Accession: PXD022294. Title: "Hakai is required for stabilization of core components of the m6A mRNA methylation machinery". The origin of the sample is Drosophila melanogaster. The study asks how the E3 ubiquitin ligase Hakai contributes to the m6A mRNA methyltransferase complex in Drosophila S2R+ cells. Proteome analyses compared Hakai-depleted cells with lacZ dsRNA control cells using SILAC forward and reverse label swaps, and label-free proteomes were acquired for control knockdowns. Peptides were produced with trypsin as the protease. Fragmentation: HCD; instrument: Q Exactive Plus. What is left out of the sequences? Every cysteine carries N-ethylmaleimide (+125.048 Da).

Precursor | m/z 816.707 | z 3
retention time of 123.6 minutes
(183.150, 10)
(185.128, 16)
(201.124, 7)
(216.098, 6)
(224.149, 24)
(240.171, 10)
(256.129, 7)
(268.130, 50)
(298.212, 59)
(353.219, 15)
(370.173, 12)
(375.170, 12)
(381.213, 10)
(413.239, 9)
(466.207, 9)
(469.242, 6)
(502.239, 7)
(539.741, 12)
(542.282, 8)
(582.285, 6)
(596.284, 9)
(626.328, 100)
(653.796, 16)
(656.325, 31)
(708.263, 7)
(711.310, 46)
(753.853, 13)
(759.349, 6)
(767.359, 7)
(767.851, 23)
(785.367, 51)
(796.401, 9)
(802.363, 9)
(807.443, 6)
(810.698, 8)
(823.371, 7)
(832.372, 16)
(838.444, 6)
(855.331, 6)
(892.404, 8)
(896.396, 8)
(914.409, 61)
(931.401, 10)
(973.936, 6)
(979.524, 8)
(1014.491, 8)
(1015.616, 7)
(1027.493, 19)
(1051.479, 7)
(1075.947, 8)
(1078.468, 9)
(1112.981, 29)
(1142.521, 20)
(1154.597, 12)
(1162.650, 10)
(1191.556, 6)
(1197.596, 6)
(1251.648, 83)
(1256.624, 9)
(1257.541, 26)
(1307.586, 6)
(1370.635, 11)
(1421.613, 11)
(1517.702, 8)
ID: SK(+8.01)YDYHEFLDDLEENEDIR(+10.01) 0.99
Modifications: a heavy SILAC label on K2 and a heavy SILAC label on R19 | Formula: C94[13C]12H152N20[15N]6O40 | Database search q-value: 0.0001 | Protein: 60S ribosomal export protein NMD3 (Nmd3, Q9UB80) | Residues: 445-463 | Protein's organism: Drosophila melanogaster | Precursor neutral mass: 2447.099 Da
Ions assigned:
(183.150, 10) (none)
(185.128, 16) (y1)
(201.124, 7) (none)
(216.098, 6) (none)
(224.149, 24) (b2)
(240.171, 10) (none)
(256.129, 7) (none)
(268.130, 50) (none)
(298.212, 59) (y2)
(353.219, 15) (none)
(370.173, 12) (none)
(375.170, 12) (none)
(381.213, 10) (none)
(413.239, 9) (y3)
(466.207, 9) (b7++)
(469.242, 6) (none)
(502.239, 7) (b4)
(539.741, 12) (b8++)
(542.282, 8) (y4)
(582.285, 6) (none)
(596.284, 9) (b9++)
(626.328, 100) (none)
(653.796, 16) (b10++)
(656.325, 31) (y5)
(708.263, 7) (none)
(711.310, 46) (b11++)
(753.853, 13) (none)
(759.349, 6) (y12++)
(767.359, 7) (y6-H2O)
(767.851, 23) (b12++)
(785.367, 51) (y6)
(796.401, 9) (none)
(802.363, 9) (b6)
(807.443, 6) (none)
(810.698, 8) (precursor-H2O+++)
(823.371, 7) (b13-H2O++)
(832.372, 16) (b13++)
(838.444, 6) (none)
(855.331, 6) (none)
(892.404, 8) (y14++)
(896.396, 8) (y7-H2O)
(914.409, 61) (y7)
(931.401, 10) (b7)
(973.936, 6) (y15++)
(979.524, 8) (none)
(1014.491, 8) (none)
(1015.616, 7) (none)
(1027.493, 19) (y8)
(1051.479, 7) (none)
(1075.947, 8) (b17++)
(1078.468, 9) (b8)
(1112.981, 29) (y17++)
(1142.521, 20) (y9)
(1154.597, 12) (none)
(1162.650, 10) (none)
(1191.556, 6) (b9)
(1197.596, 6) (none)
(1251.648, 83) (none)
(1256.624, 9) (none)
(1257.541, 26) (y10)
(1307.586, 6) (none)
(1370.635, 11) (y11)
(1421.613, 11) (b11)
(1517.702, 8) (y12)